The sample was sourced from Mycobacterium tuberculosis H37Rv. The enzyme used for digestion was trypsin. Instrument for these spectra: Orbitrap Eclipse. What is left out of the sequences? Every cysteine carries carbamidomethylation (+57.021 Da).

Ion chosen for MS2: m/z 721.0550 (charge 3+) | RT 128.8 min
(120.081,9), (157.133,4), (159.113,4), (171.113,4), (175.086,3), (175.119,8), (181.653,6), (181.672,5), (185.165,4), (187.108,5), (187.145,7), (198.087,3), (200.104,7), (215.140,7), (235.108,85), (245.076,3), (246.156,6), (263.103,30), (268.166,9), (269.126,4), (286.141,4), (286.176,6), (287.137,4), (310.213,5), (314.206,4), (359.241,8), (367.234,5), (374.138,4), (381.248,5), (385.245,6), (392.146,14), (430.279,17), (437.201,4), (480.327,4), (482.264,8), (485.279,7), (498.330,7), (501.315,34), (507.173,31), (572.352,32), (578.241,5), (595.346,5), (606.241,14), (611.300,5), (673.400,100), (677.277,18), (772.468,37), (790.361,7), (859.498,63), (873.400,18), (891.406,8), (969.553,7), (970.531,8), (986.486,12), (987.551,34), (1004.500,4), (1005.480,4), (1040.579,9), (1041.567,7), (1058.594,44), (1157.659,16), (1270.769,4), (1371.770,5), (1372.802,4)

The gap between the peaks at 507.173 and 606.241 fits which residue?
Difference 99.068, in line with valine (V) (residue mass 99.068).

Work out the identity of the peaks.
mz,ion
175.119,y1 +R
246.156,y2 +A
359.241,y3 +L
430.279,y4 +A
501.315,y5 +A
572.352,y6 +A
673.400,y7 +T
772.468,y8 +V
859.498,y9 +S
987.551,y10 +Q
1058.594,y11 +A
1157.659,y12 +V
263.103,b2 +DF
392.146,b3 +E
507.173,b4 +D
606.241,b5 +V
677.277,b6 +A
790.361,b7 +L
891.406,b8 +T
1004.500,b9 +L
969.553,y10-H2O
970.531,y10-NH3
485.279,y10-H2O 2+
1040.579,y11-H2O
1041.567,y11-NH3
374.138,b3-H2O
873.400,b8-H2O
986.486,b9-H2O
235.108,a2
159.113,int(SV-CO)
171.113,int(VA)
187.108,int(SV)
187.145,int(LT-CO)
200.104,int(AQ)
215.140,int(LT)
245.076,int(ED)
268.166,int(ALT-H2O)
269.126,int(AQS-H2O)
286.141,int(DVA)
286.176,int(ALT)
287.137,int(AQS)
314.206,int(TLV)
385.245,int(VALT)
120.081,F immonium

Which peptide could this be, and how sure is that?
DFEDVALTLVAQSVTAAALAR - firm, 99%

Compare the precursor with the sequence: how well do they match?
The calculated m/z is 721.0548, so the error is +0.2 ppm.